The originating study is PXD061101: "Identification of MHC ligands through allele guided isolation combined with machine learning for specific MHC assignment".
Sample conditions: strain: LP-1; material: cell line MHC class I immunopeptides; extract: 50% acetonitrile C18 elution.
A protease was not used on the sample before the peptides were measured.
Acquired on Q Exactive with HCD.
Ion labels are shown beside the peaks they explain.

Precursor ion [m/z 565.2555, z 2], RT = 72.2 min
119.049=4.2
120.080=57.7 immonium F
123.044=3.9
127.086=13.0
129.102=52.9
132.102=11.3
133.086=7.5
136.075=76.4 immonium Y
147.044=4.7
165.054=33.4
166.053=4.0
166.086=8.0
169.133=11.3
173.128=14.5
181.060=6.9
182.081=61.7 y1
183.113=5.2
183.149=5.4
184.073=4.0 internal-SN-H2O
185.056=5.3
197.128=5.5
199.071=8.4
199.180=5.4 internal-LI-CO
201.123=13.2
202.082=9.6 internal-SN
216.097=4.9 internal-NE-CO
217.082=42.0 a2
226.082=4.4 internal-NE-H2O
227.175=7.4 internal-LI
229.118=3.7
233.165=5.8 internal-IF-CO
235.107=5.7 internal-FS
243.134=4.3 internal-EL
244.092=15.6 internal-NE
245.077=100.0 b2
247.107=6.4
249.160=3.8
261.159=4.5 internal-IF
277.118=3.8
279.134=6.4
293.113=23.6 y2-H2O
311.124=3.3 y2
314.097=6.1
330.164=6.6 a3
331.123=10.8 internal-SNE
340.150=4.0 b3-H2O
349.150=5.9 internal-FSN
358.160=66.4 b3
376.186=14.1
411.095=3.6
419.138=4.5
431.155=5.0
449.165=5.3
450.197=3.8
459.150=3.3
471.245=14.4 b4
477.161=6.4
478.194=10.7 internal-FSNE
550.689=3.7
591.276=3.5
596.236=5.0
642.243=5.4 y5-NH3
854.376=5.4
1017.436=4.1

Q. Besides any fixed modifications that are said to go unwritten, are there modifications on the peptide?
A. No, nothing to report.

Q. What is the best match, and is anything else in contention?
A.
- DELIFSNEY (99%)

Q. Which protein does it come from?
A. Testin (TES, Q9UGI8), residues 305 to 313.